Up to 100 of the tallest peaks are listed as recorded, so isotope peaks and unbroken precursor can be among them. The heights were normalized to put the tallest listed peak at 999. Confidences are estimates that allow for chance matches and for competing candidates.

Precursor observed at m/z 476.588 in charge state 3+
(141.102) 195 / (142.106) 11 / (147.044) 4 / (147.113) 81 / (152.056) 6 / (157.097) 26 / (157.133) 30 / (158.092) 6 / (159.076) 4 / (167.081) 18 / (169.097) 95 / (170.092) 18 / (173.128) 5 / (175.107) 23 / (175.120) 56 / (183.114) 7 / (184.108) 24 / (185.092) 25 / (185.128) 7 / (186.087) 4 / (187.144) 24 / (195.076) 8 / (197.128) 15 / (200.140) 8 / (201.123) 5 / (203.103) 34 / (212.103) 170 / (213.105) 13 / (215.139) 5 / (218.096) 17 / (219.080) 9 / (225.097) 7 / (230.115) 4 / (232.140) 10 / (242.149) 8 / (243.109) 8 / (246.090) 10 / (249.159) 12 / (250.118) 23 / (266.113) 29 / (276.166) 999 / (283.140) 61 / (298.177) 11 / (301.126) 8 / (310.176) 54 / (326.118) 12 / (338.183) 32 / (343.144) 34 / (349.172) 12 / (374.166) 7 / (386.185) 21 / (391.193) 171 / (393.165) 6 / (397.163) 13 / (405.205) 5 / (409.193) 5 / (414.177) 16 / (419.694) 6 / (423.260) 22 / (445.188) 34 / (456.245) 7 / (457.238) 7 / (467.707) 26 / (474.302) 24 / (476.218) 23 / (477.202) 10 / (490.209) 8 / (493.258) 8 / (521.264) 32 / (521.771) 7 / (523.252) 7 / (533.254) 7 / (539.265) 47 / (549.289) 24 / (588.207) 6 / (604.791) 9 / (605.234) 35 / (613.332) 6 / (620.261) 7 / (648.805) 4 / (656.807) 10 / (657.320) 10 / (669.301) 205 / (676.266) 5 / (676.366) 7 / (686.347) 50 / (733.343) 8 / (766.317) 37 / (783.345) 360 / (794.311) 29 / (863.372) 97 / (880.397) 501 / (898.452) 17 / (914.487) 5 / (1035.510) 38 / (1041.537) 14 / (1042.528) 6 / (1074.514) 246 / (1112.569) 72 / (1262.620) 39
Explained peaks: 147.113 [y1 +K]; 349.172 [y3 +SD]; 549.289 [y5 +SI]; 686.347 [y6 +H]; 457.238 [y8(2+) +NI]; 1041.537 [y10 +GA]; 1112.569 [y11 +A]; 613.332 [y12(2+) +L]; 203.103 [b2 +TT]; 185.092 [b2-H2O]; 298.177 [b3-H2O]; 175.107 [a2]
First choice: TTLAGANIHSISDK [0.90]
PTMs: none; Calculated mass: 1426.7416 Da; Matched intensity: 8%; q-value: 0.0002; Protein's organism: Caenorhabditis elegans

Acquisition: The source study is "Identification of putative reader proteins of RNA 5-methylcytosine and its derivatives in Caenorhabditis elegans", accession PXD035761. The sample was prepared from Caenorhabditis elegans. Conditions of this sample: material: whole worm lysate, RNA bait pulldown; time: gravid adult; medium: NGM plates with E. coli HB101. The peptides come from proteins digested with trypsin. Acquisition was done on Q Exactive. Fragment peaks have been charge-reduced to 1+ wherever their charge could be determined.